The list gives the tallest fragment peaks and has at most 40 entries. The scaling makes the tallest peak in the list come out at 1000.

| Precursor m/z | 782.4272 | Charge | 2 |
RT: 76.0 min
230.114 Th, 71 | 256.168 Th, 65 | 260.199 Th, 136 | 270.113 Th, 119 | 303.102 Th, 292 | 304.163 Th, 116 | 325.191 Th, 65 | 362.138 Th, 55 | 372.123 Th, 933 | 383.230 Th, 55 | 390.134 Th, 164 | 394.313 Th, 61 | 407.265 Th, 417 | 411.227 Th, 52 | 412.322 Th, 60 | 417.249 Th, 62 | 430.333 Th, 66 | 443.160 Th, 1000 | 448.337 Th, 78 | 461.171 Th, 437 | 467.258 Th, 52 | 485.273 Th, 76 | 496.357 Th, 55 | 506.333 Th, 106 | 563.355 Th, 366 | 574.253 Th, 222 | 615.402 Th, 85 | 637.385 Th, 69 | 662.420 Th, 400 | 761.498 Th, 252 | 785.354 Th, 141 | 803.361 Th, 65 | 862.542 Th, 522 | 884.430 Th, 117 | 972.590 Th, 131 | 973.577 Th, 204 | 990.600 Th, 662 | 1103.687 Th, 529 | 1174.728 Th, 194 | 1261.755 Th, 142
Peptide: (+42.01)-MESAIQTVVGVFLK [0.99]
Elemental formula: C71H118N16O21S; Mass error: +1.3 ppm; Matched intensity: 88%; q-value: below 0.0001; Observed mass: 1562.840 Da; Residues the ladder does not order: M1-E2, L13-K14
Marked peaks:
y2: 260.199
y3: 407.265
y4: 506.333
y5: 563.355
y6: 662.420
y7: 761.498
y8: 862.542
y9: 990.600
y10: 1103.687
y11: 1174.728
y12: 1261.755
b2: 303.102
b3: 390.134
b4: 461.171
b5: 574.253
b7: 803.361
y9-H2O: 972.590
y9-NH3: 973.577
b3-H2O: 372.123
b4-H2O: 443.160
b7-H2O: 785.354
b8-H2O: 884.430
a3: 362.138
int QT: 230.114
int VVG: 256.168
int GVFL: 417.249

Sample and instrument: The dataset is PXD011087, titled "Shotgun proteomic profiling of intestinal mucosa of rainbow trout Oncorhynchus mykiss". The sample analysed here came from Oncorhynchus mykiss. Recorded for this sample: material: posterior intestinal mucosa; treatment: Yersinia ruckeri biotype 1 (CSF007-82) bath exposure; time: 3 days post exposure; extract: FASP tryptic digest. The peptides result from digestion with trypsin. Acquisition was done on TripleTOF 5600.